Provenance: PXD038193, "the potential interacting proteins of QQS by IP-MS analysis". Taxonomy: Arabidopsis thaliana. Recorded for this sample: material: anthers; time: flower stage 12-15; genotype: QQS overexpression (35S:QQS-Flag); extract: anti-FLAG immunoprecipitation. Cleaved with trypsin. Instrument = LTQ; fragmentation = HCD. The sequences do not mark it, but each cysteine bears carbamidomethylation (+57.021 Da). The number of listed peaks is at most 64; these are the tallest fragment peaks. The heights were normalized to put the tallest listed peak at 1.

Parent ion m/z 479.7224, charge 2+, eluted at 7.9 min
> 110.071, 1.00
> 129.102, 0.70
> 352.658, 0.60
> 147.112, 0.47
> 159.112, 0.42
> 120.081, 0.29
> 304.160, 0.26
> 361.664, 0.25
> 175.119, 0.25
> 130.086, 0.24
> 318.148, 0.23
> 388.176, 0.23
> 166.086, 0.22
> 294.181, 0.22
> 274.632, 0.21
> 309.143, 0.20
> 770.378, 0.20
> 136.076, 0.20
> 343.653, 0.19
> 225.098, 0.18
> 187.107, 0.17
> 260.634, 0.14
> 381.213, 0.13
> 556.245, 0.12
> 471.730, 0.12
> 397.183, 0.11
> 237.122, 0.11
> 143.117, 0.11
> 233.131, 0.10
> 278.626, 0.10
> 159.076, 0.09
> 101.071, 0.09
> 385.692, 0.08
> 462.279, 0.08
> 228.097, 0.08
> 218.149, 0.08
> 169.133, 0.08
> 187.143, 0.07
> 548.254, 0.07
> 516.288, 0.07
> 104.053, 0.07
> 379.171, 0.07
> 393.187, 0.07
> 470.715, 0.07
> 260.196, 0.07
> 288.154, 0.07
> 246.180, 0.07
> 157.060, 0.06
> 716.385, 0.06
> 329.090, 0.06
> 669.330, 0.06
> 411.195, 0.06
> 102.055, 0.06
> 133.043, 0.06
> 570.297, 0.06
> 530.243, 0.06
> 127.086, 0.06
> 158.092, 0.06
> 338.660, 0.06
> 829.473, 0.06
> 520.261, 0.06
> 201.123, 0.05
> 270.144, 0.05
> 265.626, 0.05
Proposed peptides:
1. HSVSHSSAF: 0.95
PTMs: none | Monoisotopic mass: 957.4304 Da | Precursor error: -0.2 ppm | Bond coverage: 6 of 8 | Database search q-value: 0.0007 | Measured neutral mass: 957.430 Da | Specificity: one end was not made by the enzyme | Residues whose order the peaks leave open: H1-S2, V3-S4
Peak labels: 110.071 (imm. H), 120.081 (imm. F), 166.086 (y1), 225.098 (b2), 237.122 (y2), 265.626 (b5-H2O++), 274.632 (b5++), 309.143 (b6-H2O++), 318.148 (b6++), 352.658 (b7-H2O++), 361.664 (b7++), 388.176 (b8-H2O++), 393.187 (b4-H2O), 397.183 (b8++), 411.195 (b4), 470.715 (prec-H2O++), 520.261 (a5), 530.243 (b5-H2O), 548.254 (b5)